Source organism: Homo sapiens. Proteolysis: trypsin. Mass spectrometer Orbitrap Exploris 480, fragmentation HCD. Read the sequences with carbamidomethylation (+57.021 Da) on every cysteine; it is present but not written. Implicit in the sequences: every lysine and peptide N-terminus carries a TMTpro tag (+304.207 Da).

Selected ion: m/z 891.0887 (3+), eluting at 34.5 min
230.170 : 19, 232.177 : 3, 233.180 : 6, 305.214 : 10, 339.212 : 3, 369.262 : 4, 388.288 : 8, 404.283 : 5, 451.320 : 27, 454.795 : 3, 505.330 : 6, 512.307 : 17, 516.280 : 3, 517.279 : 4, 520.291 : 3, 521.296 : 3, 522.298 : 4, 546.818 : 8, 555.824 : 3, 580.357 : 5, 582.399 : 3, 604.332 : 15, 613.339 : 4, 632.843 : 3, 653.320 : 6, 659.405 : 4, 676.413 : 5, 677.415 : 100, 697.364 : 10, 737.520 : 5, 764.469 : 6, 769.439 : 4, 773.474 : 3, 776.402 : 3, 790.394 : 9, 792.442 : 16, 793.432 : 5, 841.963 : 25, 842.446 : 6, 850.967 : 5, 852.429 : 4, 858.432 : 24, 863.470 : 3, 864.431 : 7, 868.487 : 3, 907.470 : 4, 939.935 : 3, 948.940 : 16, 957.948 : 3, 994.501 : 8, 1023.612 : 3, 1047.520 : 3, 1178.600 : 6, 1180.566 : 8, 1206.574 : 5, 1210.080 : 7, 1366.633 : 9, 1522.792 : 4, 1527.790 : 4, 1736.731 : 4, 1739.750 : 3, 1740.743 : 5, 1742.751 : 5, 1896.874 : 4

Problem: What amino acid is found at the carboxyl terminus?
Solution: K, lysine.

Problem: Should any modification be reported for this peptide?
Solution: Yes, it has phosphorylation on S5.

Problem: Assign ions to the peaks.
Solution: 451.320: y1 +K; 580.357: y2 +E; 677.415: y3 +P; 339.212: y3(2+); 792.442: y4 +D; 907.470: y5 +D; 994.501: y6 +S; 1180.566: y8 +GE; 1366.633: y10 +GE; 737.520: b1 +K; 369.262: b1(2+); 454.795: b3(2+) +GN; 1023.612: b4 +D; 512.307: b4(2+); 653.320: b6(2+) +S[Phospho]D; 659.405: y3-18; 546.818: b5-98(2+); 604.332: b6-98(2+); 632.843: b7-98(2+); 697.364: b8-98(2+); 790.394: b10-98(2+); 1896.874: b13-98; 948.940: b13-98(2+); 858.432: prec-98(3+); 305.214: intact tag

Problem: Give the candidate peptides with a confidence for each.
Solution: KGNDS[Phospho]DGEGESDDPEK (confident, 99%)

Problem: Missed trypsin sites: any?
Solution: The missed-cleavage count is 1, with no cut after K1.

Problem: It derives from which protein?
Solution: Vacuolar protein sorting-associated protein 4B (VPS4B, O75351), residues 98 to 113.